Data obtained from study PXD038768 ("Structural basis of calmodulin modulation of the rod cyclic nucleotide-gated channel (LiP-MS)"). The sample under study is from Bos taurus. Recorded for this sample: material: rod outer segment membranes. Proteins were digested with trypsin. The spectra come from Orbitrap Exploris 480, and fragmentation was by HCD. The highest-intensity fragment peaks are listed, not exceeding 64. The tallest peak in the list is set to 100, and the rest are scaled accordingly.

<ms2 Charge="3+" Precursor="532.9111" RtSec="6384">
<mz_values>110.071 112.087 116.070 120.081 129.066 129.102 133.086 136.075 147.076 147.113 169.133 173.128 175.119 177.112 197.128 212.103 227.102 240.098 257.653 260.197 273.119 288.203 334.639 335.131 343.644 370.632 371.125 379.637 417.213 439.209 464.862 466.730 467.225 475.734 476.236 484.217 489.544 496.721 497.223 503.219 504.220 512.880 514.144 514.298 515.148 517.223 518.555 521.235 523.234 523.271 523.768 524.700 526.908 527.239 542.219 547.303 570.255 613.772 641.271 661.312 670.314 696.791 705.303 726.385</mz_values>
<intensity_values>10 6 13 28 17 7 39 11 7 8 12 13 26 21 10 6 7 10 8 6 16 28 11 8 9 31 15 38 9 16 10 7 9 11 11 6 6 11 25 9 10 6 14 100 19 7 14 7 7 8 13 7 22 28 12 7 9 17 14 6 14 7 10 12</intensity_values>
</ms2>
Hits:
* EQLSFDLPDPELR and a calcium ion in place of two protons (+37.947 Da), position not fixed by the fragments | 90%
Protein match: Neural cell adhesion molecule L1 (L1CAM, A0A3Q1MLS9)
Residues: 1102-1114
Organism: Bos taurus
Measured neutral mass: 1595.711 Da
Explained peaks:
m/z 112.087: immonium R-NH3
m/z 120.081: immonium F
m/z 175.119: y1
m/z 240.098: b2-H2O
m/z 257.653: y4^2
m/z 288.203: y2
m/z 496.721: y8^2
m/z 514.298: y4
m/z 526.908: prec-H2O^3
m/z 527.239: prec-NH3^3
m/z 570.255: y9^2
m/z 613.772: y10^2
m/z 661.312: y11-H2O^2
m/z 670.314: y11^2
m/z 726.385: y6